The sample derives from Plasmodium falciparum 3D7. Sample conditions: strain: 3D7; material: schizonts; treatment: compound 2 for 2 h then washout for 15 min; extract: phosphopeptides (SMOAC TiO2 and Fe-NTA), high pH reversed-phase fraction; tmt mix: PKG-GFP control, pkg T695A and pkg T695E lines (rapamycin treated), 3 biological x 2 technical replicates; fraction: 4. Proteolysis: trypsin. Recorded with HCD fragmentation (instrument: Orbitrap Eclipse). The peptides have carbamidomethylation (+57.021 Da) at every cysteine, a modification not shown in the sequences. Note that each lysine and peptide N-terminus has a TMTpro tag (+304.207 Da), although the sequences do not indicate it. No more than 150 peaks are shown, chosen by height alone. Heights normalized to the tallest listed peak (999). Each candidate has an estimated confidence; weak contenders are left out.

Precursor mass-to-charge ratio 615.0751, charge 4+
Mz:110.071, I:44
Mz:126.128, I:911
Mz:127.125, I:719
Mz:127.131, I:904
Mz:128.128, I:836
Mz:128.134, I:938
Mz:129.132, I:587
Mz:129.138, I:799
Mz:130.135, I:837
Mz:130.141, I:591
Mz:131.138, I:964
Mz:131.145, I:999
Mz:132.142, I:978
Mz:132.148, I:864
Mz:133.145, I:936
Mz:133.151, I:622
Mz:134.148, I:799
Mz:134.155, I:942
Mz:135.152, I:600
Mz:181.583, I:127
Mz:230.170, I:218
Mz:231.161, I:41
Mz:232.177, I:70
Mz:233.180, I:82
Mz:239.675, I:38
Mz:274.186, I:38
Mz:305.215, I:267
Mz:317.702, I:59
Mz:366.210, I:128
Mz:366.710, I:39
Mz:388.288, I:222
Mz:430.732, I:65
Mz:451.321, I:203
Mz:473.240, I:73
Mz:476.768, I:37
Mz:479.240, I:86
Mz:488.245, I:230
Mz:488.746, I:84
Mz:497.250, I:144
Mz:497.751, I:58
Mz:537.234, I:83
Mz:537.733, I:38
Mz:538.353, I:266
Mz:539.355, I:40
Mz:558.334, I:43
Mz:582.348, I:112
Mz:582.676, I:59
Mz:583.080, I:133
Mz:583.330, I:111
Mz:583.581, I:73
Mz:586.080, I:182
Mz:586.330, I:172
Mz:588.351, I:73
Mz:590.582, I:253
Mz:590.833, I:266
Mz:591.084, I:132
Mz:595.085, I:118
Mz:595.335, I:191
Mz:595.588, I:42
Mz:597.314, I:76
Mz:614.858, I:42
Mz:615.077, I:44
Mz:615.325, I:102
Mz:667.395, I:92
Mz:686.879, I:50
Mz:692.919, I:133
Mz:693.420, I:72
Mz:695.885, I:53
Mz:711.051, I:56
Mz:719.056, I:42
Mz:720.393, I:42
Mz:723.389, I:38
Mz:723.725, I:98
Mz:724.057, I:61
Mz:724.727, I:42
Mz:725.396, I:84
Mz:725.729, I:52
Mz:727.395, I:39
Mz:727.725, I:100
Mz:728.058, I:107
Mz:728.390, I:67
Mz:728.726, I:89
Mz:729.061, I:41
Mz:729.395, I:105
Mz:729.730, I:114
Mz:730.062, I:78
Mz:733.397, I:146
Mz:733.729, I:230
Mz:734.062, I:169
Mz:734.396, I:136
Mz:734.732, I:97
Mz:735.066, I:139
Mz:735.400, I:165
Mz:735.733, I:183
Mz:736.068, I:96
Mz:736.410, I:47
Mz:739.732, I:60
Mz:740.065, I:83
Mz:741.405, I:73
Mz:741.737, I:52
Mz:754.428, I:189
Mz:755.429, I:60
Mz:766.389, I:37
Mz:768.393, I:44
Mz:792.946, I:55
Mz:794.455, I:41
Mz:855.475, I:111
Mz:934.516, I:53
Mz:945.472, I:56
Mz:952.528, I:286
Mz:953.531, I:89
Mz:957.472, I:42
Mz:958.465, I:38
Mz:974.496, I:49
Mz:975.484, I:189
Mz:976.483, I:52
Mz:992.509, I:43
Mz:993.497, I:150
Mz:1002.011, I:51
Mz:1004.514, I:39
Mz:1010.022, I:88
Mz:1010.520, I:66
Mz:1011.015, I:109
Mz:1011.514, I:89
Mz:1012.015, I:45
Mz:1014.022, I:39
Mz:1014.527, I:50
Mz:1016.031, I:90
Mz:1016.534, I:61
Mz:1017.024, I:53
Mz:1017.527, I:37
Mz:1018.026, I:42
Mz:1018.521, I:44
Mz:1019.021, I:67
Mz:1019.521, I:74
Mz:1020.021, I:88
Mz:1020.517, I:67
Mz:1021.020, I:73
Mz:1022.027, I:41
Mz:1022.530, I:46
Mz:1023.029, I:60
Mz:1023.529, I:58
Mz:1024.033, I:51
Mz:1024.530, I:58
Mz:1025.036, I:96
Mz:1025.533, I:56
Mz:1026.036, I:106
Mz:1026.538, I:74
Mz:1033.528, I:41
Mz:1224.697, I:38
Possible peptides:
1. RNS[+79.9663]SEDKPTSESK - 0.85
2. RNSS[+79.9663]EDKPTSESK - 0.15
Localization is not certain.
Share of listed intensity explained: 69%; Backbone bonds with an ion: 8 of 12; Protein: Early transcribed membrane protein 10.2 (PF3D7_1033200, Q8IJ76); Protein's organism: Plasmodium falciparum; Neutral mass: 2456.271 Da
What each peak is for the first candidate:
ion	m/z
y1+	451.321
y2+	538.353
y3+	667.395
y4+	754.428
y5+	855.475
y6+	952.528
y6++	476.768
y7++	692.919
b1++	231.161
b6++	537.234
y6-H2O+	934.516
b2-NH3+	558.334
b4-H3PO4++	366.210
b5-H3PO4++	430.732
b6-H3PO4+	975.484
b6-H3PO4++	488.245
p-H3PO4++++	590.582
p++++	615.077
whole tag	305.215
reporter ion	126.128
reporter ion	127.125
reporter ion	127.131
reporter ion	128.128
reporter ion	128.134
reporter ion	129.132
reporter ion	129.138
reporter ion	130.135
reporter ion	130.141
reporter ion	131.138
reporter ion	131.145
reporter ion	132.142
reporter ion	132.148
reporter ion	133.145
reporter ion	133.151
reporter ion	134.148
reporter ion	134.155
reporter ion	135.152
b4-H3PO4++ iso1	366.710
b6-H3PO4++ iso1	488.746
b6++ iso1	537.733
y2+ iso1	539.355
p-H3PO4++++ iso1	590.833
p-H3PO4++++ iso2	591.084
p++++ iso1	615.325
y7++ iso1	693.420
y4+ iso1	755.429
y6+ iso1	953.531
b6-H3PO4+ iso1	976.483